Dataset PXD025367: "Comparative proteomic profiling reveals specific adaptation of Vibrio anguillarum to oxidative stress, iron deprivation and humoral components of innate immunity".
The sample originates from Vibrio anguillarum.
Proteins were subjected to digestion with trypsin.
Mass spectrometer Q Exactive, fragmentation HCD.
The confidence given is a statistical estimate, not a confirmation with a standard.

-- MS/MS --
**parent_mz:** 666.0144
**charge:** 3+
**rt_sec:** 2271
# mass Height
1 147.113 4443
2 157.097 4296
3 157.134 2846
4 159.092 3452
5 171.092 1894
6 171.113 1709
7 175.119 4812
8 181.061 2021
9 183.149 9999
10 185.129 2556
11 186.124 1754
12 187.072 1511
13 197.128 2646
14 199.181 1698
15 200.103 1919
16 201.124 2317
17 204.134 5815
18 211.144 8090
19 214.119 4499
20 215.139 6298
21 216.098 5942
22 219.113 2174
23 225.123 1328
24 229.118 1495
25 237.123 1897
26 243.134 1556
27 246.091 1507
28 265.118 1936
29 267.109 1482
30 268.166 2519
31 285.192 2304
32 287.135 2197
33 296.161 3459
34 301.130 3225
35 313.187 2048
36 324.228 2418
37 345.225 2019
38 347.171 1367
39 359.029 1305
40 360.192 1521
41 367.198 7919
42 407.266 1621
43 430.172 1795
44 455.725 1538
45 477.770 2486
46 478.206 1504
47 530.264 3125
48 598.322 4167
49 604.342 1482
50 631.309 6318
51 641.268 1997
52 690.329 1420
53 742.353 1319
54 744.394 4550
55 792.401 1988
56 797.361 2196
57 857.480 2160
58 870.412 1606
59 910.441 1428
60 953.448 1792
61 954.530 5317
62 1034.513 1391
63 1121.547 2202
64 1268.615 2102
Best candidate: [Carbamyl]-LGVYHEQTAPLITYYGK - 90%
Elemental formula: C93H138N22O27 | Calculated mass: 1995.0102 Da | Intensity explained: 38% | From protein: Adenylate kinase (adk, A0AAW4BFF1) | Neutral mass: 1995.021 Da
Peaks accounted for:
y1 147.113
y2 204.134
y3 367.198
y4 530.264
y5 631.309
y6 744.394
y7 857.480
y8 954.530
y8(2+) 477.770
b1 157.097
b2 214.119
b3 313.187
b6 742.353
b7 870.412
b8-H2O 953.448
b10-H2O 1121.547
a2 186.124
a3 285.192
PLI internal 324.228
YHE internal 430.172